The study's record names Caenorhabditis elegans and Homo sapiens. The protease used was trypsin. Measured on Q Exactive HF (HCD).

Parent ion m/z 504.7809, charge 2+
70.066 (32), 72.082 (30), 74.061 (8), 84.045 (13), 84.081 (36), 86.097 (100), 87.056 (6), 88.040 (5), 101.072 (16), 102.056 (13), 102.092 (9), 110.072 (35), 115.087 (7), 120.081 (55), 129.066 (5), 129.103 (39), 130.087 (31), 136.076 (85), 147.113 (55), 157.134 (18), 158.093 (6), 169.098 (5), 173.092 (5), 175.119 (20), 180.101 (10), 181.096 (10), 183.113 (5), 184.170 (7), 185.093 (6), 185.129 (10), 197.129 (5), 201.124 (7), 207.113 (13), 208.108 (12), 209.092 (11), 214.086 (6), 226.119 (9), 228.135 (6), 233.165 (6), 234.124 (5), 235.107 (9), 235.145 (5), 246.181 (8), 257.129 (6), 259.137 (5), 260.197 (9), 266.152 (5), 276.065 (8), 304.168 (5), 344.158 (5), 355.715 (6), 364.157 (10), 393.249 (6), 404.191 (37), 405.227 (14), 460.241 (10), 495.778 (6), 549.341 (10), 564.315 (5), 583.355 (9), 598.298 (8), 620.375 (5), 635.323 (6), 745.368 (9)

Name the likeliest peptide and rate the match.
QPYAGVFVK (near certain, 99%)

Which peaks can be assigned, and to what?
Y immonium at 136.076; y1+ at 147.113; F immonium at 120.081; y1-H2O+ at 129.103; K-NH3 immonium at 84.081; P immonium at 70.066; y1-NH3+ at 130.087; V immonium at 72.082; a1+ at 101.072; internal-YA-CO at 207.113; Q-NH3 immonium at 84.045; b2-H2O+ at 208.108; b2-NH3+ at 209.092; y5+ at 549.341; b7-H2O+ at 745.368; internal-YA at 235.107; b2+ at 226.119; y2+ at 246.181; b6-H2O+ at 598.298; internal-AGV at 228.135; parent-H2O++ at 495.778; internal-PYAGVF at 635.323; y3+ at 393.249; internal-GVF at 304.168; y6+ at 620.375; internal-AG at 129.066

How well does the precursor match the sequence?
Theory gives m/z 504.7793; the error is then +3.2 ppm.

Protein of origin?
Lon protease homolog, mitochondrial (lonp-1, O44952, Caenorhabditis elegans), residues 127 to 135.

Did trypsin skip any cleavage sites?
No missed sites.

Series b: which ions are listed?
b2.